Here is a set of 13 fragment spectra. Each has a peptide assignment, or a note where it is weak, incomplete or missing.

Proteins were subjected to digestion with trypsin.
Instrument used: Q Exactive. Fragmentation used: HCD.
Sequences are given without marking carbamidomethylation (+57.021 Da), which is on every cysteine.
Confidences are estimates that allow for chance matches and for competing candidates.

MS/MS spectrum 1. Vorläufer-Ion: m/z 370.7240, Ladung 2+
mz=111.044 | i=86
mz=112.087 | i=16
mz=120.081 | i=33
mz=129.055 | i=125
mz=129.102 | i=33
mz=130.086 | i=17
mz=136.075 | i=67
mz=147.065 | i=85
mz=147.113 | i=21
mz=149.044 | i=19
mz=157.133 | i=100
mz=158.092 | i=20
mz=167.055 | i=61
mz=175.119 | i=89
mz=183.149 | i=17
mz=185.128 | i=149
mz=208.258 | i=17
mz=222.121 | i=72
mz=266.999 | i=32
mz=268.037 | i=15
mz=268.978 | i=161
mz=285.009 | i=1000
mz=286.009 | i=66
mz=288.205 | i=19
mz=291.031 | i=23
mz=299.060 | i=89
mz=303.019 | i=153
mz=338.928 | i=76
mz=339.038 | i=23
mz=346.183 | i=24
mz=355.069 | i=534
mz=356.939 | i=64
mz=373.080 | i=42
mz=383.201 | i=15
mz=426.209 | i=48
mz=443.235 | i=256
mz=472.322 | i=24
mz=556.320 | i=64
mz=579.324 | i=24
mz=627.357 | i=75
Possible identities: {"IALPGNR": "95%"}
Cleavage: one end was not made by the enzyme
Marked peaks: 175.119: y1 +R | 346.183: y3 +GN | 443.235: y4 +P | 222.121: y4^2 | 556.320: y5 +L | 627.357: y6 +A | 185.128: b2 +IA | 158.092: y1-17 | 426.209: y4-17 | 157.133: a2 | 112.087: imm R-17

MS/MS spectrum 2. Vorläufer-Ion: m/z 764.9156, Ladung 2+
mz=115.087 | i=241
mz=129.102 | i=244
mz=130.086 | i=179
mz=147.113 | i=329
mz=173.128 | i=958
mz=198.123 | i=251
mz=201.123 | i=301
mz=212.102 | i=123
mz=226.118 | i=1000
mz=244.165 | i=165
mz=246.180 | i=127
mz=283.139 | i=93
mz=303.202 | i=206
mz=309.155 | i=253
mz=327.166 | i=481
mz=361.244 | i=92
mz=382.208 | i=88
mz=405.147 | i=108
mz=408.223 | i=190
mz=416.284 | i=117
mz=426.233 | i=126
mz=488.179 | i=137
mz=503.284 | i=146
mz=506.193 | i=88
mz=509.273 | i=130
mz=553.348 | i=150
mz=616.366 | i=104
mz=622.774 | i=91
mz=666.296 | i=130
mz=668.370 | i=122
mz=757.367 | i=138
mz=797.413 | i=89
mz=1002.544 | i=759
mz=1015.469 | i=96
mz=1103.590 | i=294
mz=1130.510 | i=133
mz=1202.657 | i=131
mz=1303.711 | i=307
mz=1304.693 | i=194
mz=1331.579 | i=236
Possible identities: {"PQTVTPSTTLQEVK": "99%"}
Cleavage: one end was not made by the enzyme
Marked peaks: 147.113: y1 +K | 246.180: y2 +V | 503.284: y4 +QE | 616.366: y5 +L | 1002.544: y9 | 1103.590: y10 +T | 1202.657: y11 +V | 1303.711: y12 +T | 226.118: b2 +PQ | 327.166: b3 +T | 426.233: b4 +V | 129.102: y1-18 | 130.086: y1-17 | 309.155: b3-18 | 408.223: b4-18 | 509.273: b5-18 | 198.123: a2 | 173.128: internal-TV-28 | 201.123: internal-TV

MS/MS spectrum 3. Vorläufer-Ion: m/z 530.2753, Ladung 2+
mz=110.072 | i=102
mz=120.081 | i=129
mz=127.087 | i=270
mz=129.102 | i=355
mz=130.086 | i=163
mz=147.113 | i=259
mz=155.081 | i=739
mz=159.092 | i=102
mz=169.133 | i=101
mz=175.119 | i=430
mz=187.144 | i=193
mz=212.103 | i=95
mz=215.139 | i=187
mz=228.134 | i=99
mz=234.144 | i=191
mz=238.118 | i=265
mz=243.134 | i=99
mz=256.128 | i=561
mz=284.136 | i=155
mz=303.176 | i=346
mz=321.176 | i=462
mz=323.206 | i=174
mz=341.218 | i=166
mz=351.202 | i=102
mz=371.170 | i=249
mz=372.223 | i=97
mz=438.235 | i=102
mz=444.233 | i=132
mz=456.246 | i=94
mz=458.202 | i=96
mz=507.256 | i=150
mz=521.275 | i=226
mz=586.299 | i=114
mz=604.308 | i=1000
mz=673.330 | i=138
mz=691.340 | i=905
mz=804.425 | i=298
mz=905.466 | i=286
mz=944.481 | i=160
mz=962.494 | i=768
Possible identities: {"PGTISPWSSK": "65%", "PGTLSPWSSK": "30%"}
Leucine and isoleucine cannot be told apart here.
Marked peaks (top candidate): 147.113: y1 +K | 234.144: y2 +S | 321.176: y3 +S | 507.256: y4 +W | 604.308: y5 +P | 691.340: y6 +S | 804.425: y7 +I | 905.466: y8 +T | 962.494: y9 +G | 155.081: b2 +PG | 256.128: b3 +T | 456.246: b5 +IS | 129.102: y1-18 | 130.086: y1-17 | 586.299: y5-18 | 673.330: y6-18 | 444.233: y8-18^2 | 944.481: y9-18 | 238.118: b3-18 | 351.202: b4-18 | 438.235: b5-18 | 127.087: a2 | 228.134: a3 | 521.275: prec-18^2 | 187.144: internal-TI-28 | 215.139: internal-TI | 284.136: internal-PW | 371.170: internal-SPW | 458.202: internal-SPWS | 159.092: imm W

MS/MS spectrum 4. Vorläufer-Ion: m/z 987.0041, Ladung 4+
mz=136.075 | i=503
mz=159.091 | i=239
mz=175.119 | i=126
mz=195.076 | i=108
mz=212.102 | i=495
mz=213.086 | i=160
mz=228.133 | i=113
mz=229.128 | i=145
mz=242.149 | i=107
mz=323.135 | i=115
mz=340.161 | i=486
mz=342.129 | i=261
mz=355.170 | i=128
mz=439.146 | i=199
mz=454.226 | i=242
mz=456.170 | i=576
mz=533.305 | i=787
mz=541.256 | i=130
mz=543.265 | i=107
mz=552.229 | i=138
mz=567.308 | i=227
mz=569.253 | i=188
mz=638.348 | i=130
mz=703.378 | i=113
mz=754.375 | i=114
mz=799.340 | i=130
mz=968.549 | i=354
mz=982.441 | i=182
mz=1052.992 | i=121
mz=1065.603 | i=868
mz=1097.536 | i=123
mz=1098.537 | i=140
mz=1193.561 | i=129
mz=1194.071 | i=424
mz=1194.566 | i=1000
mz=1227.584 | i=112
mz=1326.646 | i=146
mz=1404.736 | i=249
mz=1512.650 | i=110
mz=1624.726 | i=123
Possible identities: {"IAPDLQLPFEPTHENM(+15.99)ADLNLYPNQPPEQLAAALR isolated at M+2": "50%"}
Marked peaks: 175.119: y1 +R | 968.549: y9 | 1065.603: y10 +P | 533.305: y10^2 | 638.348: b6 | 340.161: internal-PNQ | 454.226: internal-PDLQ | 567.308: internal-PDLQL | 136.075: imm Y

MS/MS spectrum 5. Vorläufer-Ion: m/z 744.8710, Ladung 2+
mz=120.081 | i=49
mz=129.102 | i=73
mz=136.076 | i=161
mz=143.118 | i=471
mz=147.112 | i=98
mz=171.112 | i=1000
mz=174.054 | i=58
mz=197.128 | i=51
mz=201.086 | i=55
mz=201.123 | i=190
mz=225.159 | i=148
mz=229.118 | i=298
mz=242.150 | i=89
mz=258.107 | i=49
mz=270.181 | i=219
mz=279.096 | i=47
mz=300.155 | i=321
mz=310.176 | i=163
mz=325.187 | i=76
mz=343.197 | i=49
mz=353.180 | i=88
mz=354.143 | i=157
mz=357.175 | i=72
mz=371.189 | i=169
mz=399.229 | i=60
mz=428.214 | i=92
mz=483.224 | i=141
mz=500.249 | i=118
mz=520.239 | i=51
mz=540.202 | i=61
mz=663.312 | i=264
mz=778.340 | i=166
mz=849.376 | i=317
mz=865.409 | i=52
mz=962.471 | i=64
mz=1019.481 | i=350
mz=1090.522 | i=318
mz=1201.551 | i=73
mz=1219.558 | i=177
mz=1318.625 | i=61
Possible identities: {"VAVEAGIADYW(+3.99)YK": "90%"}
Marked peaks: 147.112: y1 +K | 310.176: y2 +Y | 500.249: y3 +W(+3.99) | 663.312: y4 +Y | 778.340: y5 +D | 849.376: y6 +A | 1019.481: y8 +GI | 1090.522: y9 +A | 1219.558: y10 +E | 1318.625: y11 +V | 171.112: b2 +VA | 270.181: b3 +V | 129.102: y1-18 | 483.224: y3-17 | 1201.551: y10-18 | 143.118: a2 | 201.086: internal-EA | 201.123: internal-VE-28 | 229.118: internal-VE | 242.150: internal-AGI | 258.107: internal-EAG | 279.096: internal-DY | 300.155: internal-AVE | 354.143: internal-YW(+3.99) | 357.175: internal-VEAG | 371.189: internal-AVEA | 136.076: imm Y

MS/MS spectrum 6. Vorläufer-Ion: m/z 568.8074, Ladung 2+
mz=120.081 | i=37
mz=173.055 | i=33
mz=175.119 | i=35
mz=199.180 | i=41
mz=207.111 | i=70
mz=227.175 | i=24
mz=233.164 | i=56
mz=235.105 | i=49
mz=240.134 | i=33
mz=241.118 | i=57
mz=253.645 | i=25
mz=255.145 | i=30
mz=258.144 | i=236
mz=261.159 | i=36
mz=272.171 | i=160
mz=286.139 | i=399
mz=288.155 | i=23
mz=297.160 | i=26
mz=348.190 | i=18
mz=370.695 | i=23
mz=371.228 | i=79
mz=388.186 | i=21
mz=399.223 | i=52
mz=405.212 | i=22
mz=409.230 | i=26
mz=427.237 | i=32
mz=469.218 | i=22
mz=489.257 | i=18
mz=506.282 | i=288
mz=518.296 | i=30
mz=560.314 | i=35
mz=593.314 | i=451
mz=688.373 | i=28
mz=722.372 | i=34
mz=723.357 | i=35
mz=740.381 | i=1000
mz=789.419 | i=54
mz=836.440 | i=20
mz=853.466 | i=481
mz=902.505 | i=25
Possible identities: {"SFLTQSALNR": "70%"}
Marked peaks: 175.119: y1 +R | 560.314: y5 | 688.373: y6 +Q | 789.419: y7 +T | 902.505: y8 +L | 235.105: b2 +SF | 348.190: b3 +L | 207.111: a2 | 120.081: imm F

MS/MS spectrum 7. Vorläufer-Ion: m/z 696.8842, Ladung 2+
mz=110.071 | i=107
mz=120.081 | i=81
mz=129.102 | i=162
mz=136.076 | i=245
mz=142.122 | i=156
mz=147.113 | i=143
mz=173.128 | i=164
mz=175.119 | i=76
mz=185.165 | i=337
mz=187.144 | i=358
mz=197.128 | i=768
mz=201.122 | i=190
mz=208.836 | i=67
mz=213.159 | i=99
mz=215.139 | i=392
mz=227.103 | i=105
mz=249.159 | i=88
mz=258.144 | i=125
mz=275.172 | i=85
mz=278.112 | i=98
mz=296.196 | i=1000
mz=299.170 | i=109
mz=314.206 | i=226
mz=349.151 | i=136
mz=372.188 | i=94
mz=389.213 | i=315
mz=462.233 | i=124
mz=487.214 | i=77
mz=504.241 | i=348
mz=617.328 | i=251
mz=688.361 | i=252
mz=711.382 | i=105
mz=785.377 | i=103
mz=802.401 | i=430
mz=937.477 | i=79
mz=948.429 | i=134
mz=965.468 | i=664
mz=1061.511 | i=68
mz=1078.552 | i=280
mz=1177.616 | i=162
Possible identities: {"ITVIYNAIDNQK isolated at M+1": "99%"}
Marked peaks: 147.113: y1 +K | 275.172: y2 +Q | 389.213: y3 +N | 504.241: y4 +D | 617.328: y5 +I | 688.361: y6 +A | 802.401: y7 +N | 965.468: y8 +Y | 1078.552: y9 +I | 1177.616: y10 +V | 215.139: b2 +IT | 314.206: b3 +V | 129.102: y1-18 | 258.144: y2-17 | 372.188: y3-17 | 487.214: y4-17 | 785.377: y7-17 | 197.128: b2-18 | 296.196: b3-18 | 187.144: a2 | 173.128: internal-TV-28 | 185.165: internal-VI-28 | 201.122: internal-TV | 213.159: internal-VI | 278.112: internal-YN | 299.170: internal-NAI | 349.151: internal-YNA | 462.233: internal-IYNA | 136.076: imm Y

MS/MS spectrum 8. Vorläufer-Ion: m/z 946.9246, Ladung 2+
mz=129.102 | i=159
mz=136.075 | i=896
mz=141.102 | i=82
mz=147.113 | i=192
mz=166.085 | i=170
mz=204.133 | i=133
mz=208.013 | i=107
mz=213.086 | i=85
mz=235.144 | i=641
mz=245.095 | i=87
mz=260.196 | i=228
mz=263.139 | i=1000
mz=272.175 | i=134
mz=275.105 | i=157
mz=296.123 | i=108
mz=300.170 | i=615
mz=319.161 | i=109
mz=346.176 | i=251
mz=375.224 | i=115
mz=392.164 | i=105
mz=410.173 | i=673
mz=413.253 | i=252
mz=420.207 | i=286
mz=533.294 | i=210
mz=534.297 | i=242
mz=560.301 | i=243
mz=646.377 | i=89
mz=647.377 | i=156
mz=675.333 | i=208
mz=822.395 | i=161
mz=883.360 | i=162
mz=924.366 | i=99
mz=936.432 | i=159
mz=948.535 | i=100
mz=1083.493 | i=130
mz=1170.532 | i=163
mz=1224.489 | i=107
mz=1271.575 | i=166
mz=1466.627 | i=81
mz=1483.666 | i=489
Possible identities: {"YVM(+15.99)PDTSFNFDNADLK": "99%"}
Cleavage: one end was not made by the enzyme
Marked peaks: 147.113: y1 +K | 260.196: y2 +L | 375.224: y3 +D | 560.301: y5 +NA | 675.333: y6 +D | 822.395: y7 +F | 936.432: y8 +N | 1083.493: y9 +F | 1170.532: y10 +S | 1271.575: y11 +T | 1483.666: y13 +PD | 263.139: b2 +YV | 410.173: b3 +M(+15.99) | 129.102: y1-18 | 1466.627: y13-17 | 346.176: b3-64 | 392.164: b3-18 | 235.144: a2 | 213.086: internal-PD | 245.095: internal-M(+15.99)P | 136.075: imm Y

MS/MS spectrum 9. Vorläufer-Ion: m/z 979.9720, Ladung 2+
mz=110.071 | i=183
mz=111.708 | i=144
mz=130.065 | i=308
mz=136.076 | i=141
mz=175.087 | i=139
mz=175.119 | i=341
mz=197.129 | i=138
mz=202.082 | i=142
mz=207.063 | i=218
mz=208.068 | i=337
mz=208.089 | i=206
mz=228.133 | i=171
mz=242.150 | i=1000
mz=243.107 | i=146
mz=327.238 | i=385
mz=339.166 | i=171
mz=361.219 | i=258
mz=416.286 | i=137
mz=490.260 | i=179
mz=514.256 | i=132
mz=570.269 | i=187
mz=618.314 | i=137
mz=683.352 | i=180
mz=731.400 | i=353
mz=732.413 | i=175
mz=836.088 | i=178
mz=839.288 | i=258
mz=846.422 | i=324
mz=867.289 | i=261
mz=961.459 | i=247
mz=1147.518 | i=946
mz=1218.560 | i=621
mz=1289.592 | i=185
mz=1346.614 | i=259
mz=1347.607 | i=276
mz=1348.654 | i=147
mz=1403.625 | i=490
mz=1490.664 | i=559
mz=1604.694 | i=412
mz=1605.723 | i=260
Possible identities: {"AGLINSGGAAGEN(+0.98)DLQESVR": "99%"}
Marked peaks: 175.119: y1 +R | 361.219: y3 +SV | 490.260: y4 +E | 618.314: y5 +Q | 731.400: y6 +L | 846.422: y7 +D | 961.459: y8 +N(+0.98) | 1147.518: y10 +GE | 1218.560: y11 +A | 1289.592: y12 +A | 1346.614: y13 +G | 1403.625: y14 +G | 1490.664: y15 +S | 1604.694: y16 +N | 242.150: b3 +AGL | 202.082: internal-NS | 228.133: internal-IN | 1347.607: y13 isotope

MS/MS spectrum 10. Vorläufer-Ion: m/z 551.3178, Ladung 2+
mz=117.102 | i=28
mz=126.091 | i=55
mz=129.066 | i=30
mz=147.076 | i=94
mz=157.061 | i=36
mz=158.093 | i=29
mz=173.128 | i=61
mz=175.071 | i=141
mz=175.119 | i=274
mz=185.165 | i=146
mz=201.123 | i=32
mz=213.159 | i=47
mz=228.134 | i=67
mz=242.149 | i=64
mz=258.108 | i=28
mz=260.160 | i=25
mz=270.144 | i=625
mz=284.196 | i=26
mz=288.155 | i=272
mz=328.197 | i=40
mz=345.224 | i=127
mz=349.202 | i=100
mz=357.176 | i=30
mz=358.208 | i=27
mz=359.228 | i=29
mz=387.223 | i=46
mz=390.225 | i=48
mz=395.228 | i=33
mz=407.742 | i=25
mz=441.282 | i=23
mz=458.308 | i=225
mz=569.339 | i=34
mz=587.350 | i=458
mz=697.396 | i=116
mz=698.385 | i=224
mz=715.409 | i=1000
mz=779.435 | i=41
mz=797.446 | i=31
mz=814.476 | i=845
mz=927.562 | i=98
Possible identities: {"SSIVQELK(+42.01)R": "90%"}
Marked peaks: 175.119: y1 +R | 345.224: y2 +K(+42.01) | 458.308: y3 +L | 587.350: y4 +E | 715.409: y5 +Q | 358.208: y5^2 | 814.476: y6 +V | 407.742: y6^2 | 927.562: y7 +I | 175.071: b2 +SS | 288.155: b3 +I | 387.223: b4 +V | 158.093: y1-17 | 328.197: y2-17 | 441.282: y3-17 | 569.339: y4-18 | 697.396: y5-18 | 698.385: y5-17 | 349.202: y5-18^2 | 797.446: y6-17 | 157.061: b2-18 | 270.144: b3-18 | 147.076: a2 | 260.160: a3 | 359.228: a4 | 173.128: internal-SI-28 | 185.165: internal-IV-28 | 201.123: internal-SI | 213.159: internal-IV | 228.134: internal-VQ | 258.108: internal-QE | 284.196: internal-LK(+42.01) | 357.176: internal-VQE | 126.091: imm K(ac)-17

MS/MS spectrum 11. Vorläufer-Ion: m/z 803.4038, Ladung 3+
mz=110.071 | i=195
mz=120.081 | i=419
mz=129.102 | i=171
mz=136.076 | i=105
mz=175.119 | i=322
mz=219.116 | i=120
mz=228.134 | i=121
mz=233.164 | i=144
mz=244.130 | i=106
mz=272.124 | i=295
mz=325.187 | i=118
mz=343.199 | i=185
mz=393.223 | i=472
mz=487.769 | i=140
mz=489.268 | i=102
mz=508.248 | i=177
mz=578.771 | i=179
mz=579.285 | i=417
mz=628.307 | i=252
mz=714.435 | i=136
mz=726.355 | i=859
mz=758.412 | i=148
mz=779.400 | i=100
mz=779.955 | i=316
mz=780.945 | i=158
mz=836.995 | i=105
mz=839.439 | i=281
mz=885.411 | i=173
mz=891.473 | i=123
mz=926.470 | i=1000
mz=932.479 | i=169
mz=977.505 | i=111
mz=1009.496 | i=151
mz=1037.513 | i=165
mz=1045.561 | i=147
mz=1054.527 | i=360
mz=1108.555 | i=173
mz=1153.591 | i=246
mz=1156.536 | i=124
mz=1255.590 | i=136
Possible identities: {"VN(+0.98)GVSALHSELM(+15.99)VQSLFADFAR": "95%"}
Marked peaks: 175.119: y1 +R | 393.223: y3 +FA | 508.248: y4 +D | 579.285: y5 +A | 726.355: y6 +F | 839.439: y7 +L | 926.470: y8 +S | 1054.527: y9 +Q | 1153.591: y10 +V | 272.124: b3 +VN(+0.98)G | 779.400: b8 | 1108.555: b11 +SEL | 1255.590: b12 +M(+15.99) | 628.307: b12^2 | 1037.513: y9-17 | 244.130: a3 | 228.134: internal-VQ | 110.071: imm H | 120.081: imm F

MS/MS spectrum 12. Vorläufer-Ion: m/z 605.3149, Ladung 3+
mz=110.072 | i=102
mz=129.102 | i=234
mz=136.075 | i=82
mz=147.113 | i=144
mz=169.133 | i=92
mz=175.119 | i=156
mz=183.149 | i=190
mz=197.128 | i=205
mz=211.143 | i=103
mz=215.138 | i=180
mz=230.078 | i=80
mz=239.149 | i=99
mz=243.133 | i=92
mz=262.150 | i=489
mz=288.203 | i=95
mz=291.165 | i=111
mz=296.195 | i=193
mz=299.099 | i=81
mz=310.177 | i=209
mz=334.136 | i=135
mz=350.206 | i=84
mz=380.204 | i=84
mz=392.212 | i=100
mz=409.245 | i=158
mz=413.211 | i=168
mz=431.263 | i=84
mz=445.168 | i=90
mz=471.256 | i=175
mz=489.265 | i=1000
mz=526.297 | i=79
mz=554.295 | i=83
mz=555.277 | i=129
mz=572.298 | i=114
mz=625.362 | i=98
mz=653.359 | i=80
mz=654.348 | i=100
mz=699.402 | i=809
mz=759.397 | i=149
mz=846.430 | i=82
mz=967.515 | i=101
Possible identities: {"QKSDIVSN(+0.98)GGQPLPTSGK": "70%", "QKSDIVSNGGQ(+0.98)PLPTSGK": "15%"}
Marked peaks (top candidate): 147.113: y1 +K | 291.165: y3 +SG | 392.212: y4 +T | 489.265: y5 +P | 699.402: y7 +PL | 350.206: y7^2 | 471.256: y10^2 +GGQ | 572.298: b5 | 129.102: y1-18 | 239.149: b2-18 | 554.295: b5-18 | 555.277: b5-17 | 653.359: b6-18 | 654.348: b6-17 | 183.149: internal-PL-28 | 211.143: internal-PL | 230.078: internal-N(+0.98)GG | 409.245: internal-PLPT

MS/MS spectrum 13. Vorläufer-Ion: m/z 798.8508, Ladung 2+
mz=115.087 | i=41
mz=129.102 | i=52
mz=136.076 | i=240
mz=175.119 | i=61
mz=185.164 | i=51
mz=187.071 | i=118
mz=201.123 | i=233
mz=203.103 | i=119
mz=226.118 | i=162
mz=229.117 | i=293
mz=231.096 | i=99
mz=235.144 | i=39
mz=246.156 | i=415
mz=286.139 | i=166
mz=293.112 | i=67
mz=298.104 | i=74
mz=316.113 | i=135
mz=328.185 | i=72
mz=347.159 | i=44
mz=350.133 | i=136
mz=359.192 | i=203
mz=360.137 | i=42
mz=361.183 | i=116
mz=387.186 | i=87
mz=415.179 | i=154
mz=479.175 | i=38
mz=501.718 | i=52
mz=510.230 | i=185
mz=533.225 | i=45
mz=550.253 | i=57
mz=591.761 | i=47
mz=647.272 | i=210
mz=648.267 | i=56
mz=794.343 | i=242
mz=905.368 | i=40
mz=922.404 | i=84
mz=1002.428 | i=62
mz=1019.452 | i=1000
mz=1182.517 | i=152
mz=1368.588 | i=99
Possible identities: {"VEGEYPQFGNN(+0.98)DAR": "65%", "VEGEYPQFGN(+0.98)NDAR": "30%"}
The doubt is over which residue is modified.
Marked peaks (top candidate): 175.119: y1 +R | 246.156: y2 +A | 361.183: y3 +D | 647.272: y6 +GNN(+0.98) | 794.343: y7 +F | 922.404: y8 +Q | 1019.452: y9 +P | 510.230: y9^2 | 1182.517: y10 +Y | 591.761: y10^2 | 1368.588: y12 +GE | 229.117: b2 +VE | 286.139: b3 +G | 415.179: b4 +E | 905.368: y8-17 | 1002.428: y9-17 | 501.718: y9-17^2 | 201.123: a2 | 387.186: a4 | 187.071: internal-EG | 226.118: internal-PQ | 293.112: internal-EY | 298.104: internal-EGE-18 | 316.113: internal-EGE | 350.133: internal-GEY | 479.175: internal-EGEY | 136.076: imm Y